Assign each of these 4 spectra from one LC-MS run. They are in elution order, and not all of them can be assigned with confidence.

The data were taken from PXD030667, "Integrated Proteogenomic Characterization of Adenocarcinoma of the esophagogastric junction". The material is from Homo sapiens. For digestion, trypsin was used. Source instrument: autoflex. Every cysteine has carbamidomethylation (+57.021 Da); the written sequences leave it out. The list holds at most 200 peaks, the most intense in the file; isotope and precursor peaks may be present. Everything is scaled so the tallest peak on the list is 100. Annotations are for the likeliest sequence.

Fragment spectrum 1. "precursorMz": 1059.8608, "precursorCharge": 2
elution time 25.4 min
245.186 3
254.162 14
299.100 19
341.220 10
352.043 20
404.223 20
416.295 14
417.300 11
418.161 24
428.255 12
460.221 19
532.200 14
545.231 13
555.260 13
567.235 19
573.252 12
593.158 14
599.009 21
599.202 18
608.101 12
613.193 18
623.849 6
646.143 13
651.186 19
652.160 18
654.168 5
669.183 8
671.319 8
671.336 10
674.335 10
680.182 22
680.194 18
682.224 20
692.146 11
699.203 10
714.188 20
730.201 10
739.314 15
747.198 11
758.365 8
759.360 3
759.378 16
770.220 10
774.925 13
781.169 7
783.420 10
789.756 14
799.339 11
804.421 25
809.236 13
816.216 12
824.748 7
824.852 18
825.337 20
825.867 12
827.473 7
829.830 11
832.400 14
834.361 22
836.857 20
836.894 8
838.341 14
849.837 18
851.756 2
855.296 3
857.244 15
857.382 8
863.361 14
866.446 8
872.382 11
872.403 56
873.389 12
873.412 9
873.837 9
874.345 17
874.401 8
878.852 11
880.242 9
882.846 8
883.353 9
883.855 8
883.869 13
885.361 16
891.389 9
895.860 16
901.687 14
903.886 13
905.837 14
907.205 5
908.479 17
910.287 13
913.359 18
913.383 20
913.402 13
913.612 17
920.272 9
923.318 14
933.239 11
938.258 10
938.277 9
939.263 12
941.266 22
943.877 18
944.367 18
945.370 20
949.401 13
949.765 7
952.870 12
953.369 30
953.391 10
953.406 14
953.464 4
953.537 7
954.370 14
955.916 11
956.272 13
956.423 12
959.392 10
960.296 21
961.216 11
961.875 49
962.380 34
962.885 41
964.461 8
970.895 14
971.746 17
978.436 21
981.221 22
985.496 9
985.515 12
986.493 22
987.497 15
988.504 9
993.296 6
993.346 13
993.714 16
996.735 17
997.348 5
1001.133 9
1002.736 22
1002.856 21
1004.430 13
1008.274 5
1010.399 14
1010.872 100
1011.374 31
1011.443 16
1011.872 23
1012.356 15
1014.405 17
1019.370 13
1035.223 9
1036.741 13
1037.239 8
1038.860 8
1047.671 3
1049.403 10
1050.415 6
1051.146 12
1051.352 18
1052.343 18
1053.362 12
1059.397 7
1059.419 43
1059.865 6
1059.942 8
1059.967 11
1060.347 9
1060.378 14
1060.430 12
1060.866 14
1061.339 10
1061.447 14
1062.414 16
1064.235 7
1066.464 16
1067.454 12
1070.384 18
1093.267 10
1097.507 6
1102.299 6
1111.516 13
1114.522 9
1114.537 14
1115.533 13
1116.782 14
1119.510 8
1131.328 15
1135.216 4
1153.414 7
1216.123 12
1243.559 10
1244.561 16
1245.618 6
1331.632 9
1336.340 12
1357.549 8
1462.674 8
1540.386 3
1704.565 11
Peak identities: 341.220 y(3), 428.255 y(4), 608.101 b(5), 671.336 y(6), 758.365 y(7), 872.403 y(8), 873.412 y(8) M+1, 907.205 b(8)-98, 985.496 y(9), 1010.872 precursor-98^2+, 1011.374 precursor-98^2+ M+1, 1011.872 precursor-98^2+ M+2, 1051.352 precursor-17^2+, 1059.865 precursor^2+, 1097.507 y(10)-17, 1114.537 y(10), 1115.533 y(10) M+1, 1243.559 y(11)
Sequence: S(+79.97)ASS(+79.97)DTS(+79.97)EELNSQDSPPK (10%) / S(+79.97)AS(+79.97)SDTS(+79.97)EELNSQDSPPK (5%) / S(+79.97)AS(+79.97)SDT(+79.97)SEELNSQDSPPK (5%) / S(+79.97)ASS(+79.97)DT(+79.97)SEELNSQDSPPK (5%)
Same sequence; the site is what is uncertain.

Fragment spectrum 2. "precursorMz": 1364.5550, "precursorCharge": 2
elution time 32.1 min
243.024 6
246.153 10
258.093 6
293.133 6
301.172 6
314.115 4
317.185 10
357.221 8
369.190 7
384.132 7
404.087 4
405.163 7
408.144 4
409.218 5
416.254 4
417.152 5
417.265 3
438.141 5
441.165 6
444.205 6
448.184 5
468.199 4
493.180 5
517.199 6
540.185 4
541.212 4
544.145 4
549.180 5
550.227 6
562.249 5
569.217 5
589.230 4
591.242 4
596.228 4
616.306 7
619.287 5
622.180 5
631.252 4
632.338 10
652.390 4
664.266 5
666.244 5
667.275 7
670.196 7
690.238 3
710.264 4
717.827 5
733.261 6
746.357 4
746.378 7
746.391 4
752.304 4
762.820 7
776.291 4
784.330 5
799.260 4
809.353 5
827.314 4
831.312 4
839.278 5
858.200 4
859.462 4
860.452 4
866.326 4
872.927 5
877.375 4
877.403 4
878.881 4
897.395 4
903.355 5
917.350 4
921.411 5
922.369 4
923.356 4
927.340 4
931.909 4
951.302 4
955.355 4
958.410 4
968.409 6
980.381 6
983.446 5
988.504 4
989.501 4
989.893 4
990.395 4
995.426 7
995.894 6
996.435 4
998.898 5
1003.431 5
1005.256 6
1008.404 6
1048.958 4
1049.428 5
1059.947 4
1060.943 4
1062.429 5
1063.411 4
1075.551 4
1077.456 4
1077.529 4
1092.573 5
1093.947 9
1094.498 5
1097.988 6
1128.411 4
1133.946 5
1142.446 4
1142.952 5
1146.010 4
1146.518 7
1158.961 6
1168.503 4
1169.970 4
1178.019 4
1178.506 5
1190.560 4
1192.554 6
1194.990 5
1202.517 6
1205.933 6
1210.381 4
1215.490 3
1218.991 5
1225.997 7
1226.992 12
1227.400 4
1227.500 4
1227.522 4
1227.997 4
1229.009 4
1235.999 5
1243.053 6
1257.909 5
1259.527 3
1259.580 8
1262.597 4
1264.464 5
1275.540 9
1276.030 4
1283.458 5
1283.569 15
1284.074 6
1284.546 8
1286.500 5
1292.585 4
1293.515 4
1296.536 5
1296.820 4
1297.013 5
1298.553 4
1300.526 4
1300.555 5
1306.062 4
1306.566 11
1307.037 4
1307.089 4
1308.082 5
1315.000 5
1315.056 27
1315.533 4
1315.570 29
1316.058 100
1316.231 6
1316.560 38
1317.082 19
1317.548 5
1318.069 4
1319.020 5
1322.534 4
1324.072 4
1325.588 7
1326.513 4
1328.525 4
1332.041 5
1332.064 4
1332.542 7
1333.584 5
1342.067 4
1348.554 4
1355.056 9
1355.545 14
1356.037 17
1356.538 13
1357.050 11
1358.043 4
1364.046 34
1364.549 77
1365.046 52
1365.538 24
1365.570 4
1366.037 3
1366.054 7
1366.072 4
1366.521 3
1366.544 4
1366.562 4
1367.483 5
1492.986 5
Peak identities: 246.153 y(2), 258.093 b(3)-98, 416.254 y(4), 632.338 y(6), 746.378 y(7), 859.462 y(8), 968.409 y(18)-17^2+, 988.504 y(9), 989.501 y(9) M+1, 998.898 b(19)-98^2+, 1075.551 y(10), 1190.560 y(11), 1227.522 b(24)-98^2+, 1243.053 y(23)-17^2+, 1259.580 y(12)-18, 1326.513 y(24)-17^2+, 1355.056 precursor-17^2+
Sequence: GS(+79.97)MPAYSGNNM(+15.99)DKSDSELNSEVAAR via the M+2 peak (25%) / GSM(+15.99)PAYSGNNMDKS(+79.97)DSELNSEVAAR via the M+2 peak (20%) / GSM(+15.99)PAYSGNNMDKSDS(+79.97)ELNSEVAAR via the M+2 peak (15%)
Same sequence; the site is what is uncertain.

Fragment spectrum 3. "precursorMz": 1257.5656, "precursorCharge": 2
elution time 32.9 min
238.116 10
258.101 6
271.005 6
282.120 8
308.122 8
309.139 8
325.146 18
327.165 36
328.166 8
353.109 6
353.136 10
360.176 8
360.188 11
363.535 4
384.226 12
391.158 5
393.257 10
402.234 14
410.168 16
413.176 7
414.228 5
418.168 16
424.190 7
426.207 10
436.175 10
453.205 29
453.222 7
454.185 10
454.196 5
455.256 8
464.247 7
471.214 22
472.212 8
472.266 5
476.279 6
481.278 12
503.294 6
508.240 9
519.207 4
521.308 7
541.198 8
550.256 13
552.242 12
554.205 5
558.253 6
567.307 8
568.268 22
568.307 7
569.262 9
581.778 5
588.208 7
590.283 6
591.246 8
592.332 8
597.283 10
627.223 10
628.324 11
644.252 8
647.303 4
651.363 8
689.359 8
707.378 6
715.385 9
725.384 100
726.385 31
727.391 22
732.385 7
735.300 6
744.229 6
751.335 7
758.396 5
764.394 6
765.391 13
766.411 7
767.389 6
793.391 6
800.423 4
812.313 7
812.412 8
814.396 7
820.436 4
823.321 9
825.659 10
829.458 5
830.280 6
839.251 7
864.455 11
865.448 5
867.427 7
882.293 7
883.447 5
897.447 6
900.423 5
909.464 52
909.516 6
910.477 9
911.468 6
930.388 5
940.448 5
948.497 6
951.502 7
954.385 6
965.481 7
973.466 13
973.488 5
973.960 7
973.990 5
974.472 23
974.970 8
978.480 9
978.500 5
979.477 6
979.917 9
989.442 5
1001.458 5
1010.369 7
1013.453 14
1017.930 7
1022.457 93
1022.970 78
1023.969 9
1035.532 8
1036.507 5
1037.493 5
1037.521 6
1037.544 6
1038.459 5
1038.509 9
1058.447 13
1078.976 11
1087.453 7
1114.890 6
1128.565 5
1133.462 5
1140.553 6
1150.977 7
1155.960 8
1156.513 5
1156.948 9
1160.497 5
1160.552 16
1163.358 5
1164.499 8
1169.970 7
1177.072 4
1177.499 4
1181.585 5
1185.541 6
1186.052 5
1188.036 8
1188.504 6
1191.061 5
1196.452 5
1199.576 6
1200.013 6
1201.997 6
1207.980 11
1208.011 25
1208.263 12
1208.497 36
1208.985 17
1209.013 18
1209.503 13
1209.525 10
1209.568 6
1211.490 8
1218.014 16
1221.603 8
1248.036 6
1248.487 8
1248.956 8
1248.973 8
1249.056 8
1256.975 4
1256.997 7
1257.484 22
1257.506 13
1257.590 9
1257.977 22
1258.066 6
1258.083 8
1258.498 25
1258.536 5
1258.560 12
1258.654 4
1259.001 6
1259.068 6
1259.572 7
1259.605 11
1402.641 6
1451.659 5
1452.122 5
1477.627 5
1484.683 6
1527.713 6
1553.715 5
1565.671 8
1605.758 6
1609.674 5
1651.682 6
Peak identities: 325.146 b(4)-18, 327.165 int PTQ, 328.166 int PTQ M+1, 384.226 y(4)-18, 402.234 y(4), 453.205 b(5)-18, 454.185 b(5)-17, 471.214 b(5), 508.240 int PSPPE, 550.256 b(6)-18, 568.268 b(6), 628.324 y(6), 647.303 b(7)-18, 707.378 y(7)-18, 725.384 y(7), 726.385 y(7) M+1, 727.391 y(7) M+2, 764.394 b(8), 812.412 y(8), 909.464 y(9), 973.466 y(20)-98^2+, 973.960 y(20)-98^2+ M+1, 978.480 y(10)-98, 979.477 y(10)-98 M+1, 1013.453 y(20)-18^2+, 1022.457 y(20)^2+, 1037.493 y(21)-98^2+, 1037.521 b(11), 1058.447 y(10)-18, 1133.462 y(11), 1185.541 y(23)^2+, 1186.052 y(23)^2+ M+1, 1249.056 precursor-17^2+, 1477.627 y(14), 1553.715 y(16)-98, 1651.682 y(16)
Sequence: SGPTQPPVVSSTNEGS(+79.97)PSPPEPTGK (85%)
Precursor mass error: -6.2 ppm | Matched intensity: 32%

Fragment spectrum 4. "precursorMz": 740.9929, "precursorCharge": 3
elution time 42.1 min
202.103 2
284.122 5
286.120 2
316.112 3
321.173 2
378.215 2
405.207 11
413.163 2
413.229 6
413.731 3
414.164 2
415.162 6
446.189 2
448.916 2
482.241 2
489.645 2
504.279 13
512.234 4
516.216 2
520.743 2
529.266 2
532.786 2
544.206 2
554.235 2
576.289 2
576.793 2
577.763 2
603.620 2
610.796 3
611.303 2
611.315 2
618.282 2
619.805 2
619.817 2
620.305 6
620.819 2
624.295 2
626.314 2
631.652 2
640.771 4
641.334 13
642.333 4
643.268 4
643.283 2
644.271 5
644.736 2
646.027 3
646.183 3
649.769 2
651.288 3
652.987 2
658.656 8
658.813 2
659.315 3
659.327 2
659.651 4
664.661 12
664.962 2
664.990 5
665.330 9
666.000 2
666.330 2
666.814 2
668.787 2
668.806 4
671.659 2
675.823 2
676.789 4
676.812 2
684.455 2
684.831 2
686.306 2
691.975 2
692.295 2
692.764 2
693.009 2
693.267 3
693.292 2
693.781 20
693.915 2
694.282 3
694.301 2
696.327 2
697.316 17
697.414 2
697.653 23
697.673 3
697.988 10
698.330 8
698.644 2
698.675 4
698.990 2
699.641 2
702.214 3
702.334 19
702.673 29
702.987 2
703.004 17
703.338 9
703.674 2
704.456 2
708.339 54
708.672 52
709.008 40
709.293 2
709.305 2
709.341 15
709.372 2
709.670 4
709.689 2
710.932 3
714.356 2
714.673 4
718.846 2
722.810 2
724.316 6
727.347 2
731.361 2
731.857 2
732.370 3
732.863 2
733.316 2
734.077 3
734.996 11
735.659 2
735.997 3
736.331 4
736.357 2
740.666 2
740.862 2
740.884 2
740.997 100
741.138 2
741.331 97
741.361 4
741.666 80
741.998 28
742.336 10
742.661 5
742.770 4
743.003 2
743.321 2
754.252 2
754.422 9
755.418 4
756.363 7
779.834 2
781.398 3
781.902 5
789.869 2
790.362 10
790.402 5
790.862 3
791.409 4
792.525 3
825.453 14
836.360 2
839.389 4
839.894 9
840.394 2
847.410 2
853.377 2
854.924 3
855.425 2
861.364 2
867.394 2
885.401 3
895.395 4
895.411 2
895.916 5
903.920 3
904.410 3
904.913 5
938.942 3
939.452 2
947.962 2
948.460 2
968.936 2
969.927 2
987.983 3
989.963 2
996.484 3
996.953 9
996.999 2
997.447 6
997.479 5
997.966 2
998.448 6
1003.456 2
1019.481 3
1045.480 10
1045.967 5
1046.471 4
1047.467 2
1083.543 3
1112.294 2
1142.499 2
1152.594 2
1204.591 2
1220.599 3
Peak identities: 286.120 b(3), 316.112 int GEE, 321.173 y(5)^2+, 405.207 y(3), 413.229 y(7)^2+, 413.731 y(7)^2+ M+1, 415.162 b(4), 504.279 y(4), 512.234 int PGEEV, 516.216 a(5), 532.786 y(9)-18^2+, 544.206 b(5), 576.289 y(10)-98^2+, 576.793 y(10)-98^2+ M+1, 619.805 y(11)-98^2+, 641.334 y(5), 642.333 y(5) M+1, 643.283 b(6), 668.806 y(11)^2+, 697.316 y(18)^3+, 697.653 y(18)^3+ M+1, 697.988 y(18)^3+ M+2, 708.339 precursor-98^3+, 708.672 precursor-98^3+ M+1, 709.008 precursor-98^3+ M+2, 709.341 precursor-98^3+ M+3, 724.316 y(12)-18^2+, 733.316 y(12)^2+, 734.996 precursor-18^3+, 740.997 precursor^3+, 741.331 precursor^3+ M+1, 741.666 precursor^3+ M+2, 741.998 precursor^3+ M+3, 754.422 y(6), 756.363 b(7), 789.869 y(13)^2+, 790.402 y(14)-98^2+, 825.453 y(7), 839.389 y(14)^2+, 854.924 y(15)-98^2+, 855.425 y(15)-98^2+ M+1, 867.394 b(8)-18, 885.401 b(8), 895.395 y(15)-17^2+, 903.920 y(15)^2+, 947.962 y(17)-98^2+, 948.460 y(17)-98^2+ M+1, 996.484 y(18)-98^2+, 996.953 y(17)^2+, 997.447 y(17)^2+ M+1, 1045.480 y(18)^2+
Sequence: MPGEEVLESS(+79.97)QEALHVTER (70%) / MPGEEVLES(+79.97)SQEALHVTER (30%)
Same sequence; the site is what is uncertain.